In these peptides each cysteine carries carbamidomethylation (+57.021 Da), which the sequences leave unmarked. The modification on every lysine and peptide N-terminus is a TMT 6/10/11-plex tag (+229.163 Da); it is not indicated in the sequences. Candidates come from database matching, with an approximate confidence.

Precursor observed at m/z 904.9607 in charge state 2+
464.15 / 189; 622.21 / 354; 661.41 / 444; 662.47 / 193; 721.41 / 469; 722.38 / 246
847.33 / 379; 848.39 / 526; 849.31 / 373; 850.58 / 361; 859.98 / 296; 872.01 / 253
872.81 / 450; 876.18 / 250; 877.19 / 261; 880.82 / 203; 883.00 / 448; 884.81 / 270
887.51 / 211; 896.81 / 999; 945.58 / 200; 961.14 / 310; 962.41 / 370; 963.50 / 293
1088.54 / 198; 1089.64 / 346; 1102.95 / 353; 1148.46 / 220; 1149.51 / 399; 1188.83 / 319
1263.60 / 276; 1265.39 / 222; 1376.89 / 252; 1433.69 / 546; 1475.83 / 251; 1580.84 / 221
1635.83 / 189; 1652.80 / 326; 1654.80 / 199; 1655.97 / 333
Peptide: unknown
Measured neutral mass: 1807.907 Da

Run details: Organism of origin: Saccharomyces cerevisiae. Experimental condition: run type: fraction series; method: TMT 2-plex, multinotch SPS-MS3, Orbitrap Fusion; fraction: super-fraction 11. Fragment m/z values are accurate only to about 0.5.